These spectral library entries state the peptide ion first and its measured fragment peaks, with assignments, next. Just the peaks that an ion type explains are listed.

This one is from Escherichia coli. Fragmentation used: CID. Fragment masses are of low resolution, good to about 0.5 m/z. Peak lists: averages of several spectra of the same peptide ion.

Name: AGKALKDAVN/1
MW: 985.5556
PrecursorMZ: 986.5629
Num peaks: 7
546.10 8 y5
659.20 3 y6
755.30 16 b8
756.30 7 b8 13C
854.30 100 b9
855.40 38 b9 13C
969.40 95 p-NH3
How sure: 99%

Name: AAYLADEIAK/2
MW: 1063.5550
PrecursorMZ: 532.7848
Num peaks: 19
306.20 17 b3
419.30 21 b4
420.40 3 b4 13C
460.40 4 y4
461.90 72 y8^2+
497.30 13 y9^2+
575.30 30 y5
576.30 4 y5 13C
605.20 3 b6
646.20 100 y6
734.50 3 b7
759.50 42 y7
760.50 10 y7 13C
847.40 7 b8
848.50 3 b8 13C
918.50 11 b9
919.50 3 b9 13C
922.50 26 y8
923.50 6 y8 13C
How sure: 99%